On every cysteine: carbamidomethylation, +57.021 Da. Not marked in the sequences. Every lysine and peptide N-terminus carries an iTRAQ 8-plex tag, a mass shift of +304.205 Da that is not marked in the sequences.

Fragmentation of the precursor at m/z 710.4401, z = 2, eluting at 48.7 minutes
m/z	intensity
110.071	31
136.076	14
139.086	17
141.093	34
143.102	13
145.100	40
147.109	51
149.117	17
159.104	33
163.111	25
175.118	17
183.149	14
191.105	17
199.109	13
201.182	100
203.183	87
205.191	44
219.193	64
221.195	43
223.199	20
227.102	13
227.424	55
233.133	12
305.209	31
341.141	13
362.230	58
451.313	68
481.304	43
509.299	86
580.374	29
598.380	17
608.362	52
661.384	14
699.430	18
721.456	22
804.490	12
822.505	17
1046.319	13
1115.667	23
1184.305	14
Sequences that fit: {"GFVLTFK": "confident, 99%"}
Mods: only the fixed ones
Calculated mass: 1418.8747 Da
Matched intensity: 35%
Bond coverage: 6 of 6
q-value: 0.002
Observed mass: 1418.866 Da
Peak identities: 451.313 is y1 +K; 598.380 is y2 +F; 699.430 is y3 +T; 362.230 is b1 +G; 509.299 is b2 +F; 608.362 is b3 +V; 721.456 is b4 +L; 822.505 is b5 +T; 804.490 is b5-18; 481.304 is a2; 580.374 is a3; 305.209 is cleaved tag

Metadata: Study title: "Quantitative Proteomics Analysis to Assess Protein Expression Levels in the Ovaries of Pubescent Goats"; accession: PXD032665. The sample was taken from Capra hircus. Recorded for this sample: strain: Anhui white goat; material: ovary; itraq mix: prepubertal and pubertal ovaries. Proteolysis: trypsin. Source instrument: Q Exactive HF.